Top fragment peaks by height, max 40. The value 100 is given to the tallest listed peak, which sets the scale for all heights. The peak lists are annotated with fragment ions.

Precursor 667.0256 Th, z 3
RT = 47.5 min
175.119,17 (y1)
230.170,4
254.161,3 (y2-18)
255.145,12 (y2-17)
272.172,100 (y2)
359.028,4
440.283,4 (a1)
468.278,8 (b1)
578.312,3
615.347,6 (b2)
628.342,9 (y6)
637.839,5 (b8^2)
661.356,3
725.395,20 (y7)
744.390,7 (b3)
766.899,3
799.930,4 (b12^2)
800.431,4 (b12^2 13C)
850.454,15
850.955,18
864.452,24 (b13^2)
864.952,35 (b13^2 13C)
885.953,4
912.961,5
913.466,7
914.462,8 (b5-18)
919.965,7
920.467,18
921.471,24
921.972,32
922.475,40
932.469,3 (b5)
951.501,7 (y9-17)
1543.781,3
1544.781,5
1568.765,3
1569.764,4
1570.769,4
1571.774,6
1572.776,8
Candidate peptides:
1) (+304.21)-YFETSVSRPGLGEPR - high, 99%
Modified residues: a TMTpro tag on the N-terminus
Elemental formula: C83[13C]7H140N22[15N]2O27
Monoisotopic mass: 1998.0495 Da
Bond coverage: 9 of 14
Neutral mass: 1998.055 Da

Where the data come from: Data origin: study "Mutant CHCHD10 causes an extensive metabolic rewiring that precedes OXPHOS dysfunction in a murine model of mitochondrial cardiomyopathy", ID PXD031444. The origin of the sample is Mus musculus. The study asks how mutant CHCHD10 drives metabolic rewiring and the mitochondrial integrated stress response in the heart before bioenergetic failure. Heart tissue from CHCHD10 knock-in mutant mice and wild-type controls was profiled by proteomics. Sample conditions: material: heart. The digestion used trypsin. Precursors were fragmented using HCD; instrument: Orbitrap Fusion Lumos.